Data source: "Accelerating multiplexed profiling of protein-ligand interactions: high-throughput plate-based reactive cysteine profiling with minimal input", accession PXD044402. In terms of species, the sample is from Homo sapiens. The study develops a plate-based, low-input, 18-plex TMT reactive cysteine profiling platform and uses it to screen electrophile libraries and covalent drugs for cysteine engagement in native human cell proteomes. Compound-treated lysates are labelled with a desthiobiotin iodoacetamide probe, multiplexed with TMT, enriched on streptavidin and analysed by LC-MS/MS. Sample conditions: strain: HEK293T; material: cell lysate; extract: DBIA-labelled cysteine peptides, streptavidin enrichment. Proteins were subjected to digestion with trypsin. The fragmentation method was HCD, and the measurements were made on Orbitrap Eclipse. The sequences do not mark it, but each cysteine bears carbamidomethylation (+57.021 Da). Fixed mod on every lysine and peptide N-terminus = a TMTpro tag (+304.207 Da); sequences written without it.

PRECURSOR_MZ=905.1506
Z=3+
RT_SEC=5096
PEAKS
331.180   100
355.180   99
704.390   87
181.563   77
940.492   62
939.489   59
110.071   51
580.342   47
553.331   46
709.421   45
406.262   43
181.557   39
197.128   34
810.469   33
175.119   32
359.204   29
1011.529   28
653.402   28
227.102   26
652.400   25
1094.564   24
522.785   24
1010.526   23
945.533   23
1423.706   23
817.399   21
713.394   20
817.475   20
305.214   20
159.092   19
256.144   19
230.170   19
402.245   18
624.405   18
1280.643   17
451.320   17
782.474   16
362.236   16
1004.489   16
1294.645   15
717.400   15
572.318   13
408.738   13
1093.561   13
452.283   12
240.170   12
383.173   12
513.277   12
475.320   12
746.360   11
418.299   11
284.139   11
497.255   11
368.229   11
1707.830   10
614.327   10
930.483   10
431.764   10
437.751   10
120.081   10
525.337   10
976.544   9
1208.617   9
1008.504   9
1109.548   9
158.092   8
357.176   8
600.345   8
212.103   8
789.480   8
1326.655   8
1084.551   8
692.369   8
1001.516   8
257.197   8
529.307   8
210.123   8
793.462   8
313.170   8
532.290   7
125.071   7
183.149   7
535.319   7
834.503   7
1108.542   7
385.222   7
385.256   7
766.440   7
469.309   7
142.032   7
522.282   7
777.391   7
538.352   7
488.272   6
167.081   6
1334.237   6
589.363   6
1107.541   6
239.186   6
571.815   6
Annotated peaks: y1 (175.119) | y3 (385.256) | y5 (529.307) | y6 (692.369) | y10 (1107.541) | b1 (452.283) | b2 (580.342) | b3 (717.400) | b3²⁺ (359.204) | b4²⁺ (408.738) | b16²⁺ (1011.529) | y1-NH3 (158.092) | y3-NH3 (368.229) | b7-H2O²⁺ (522.282) | b8-H2O²⁺ (571.815) | b17-NH3²⁺ (1084.551) | imm. H (110.071) | imm. F (120.081) | cleaved tag (305.214) | y10 M+1 (1108.542) | y10 M+2 (1109.548)
Proposed sequence: FQHVGTSVFLSVTGEQYGSPIR
Assignment confidence: fairly high, 90%
Molecular formula: C117[13C]7H190N30[15N]2O36; Precursor mass error: +3.8 ppm; Share of listed intensity explained: 18%; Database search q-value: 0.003; Protein: Stromal cell-derived factor 2-like protein 1 (SDF2L1, Q9HCN8)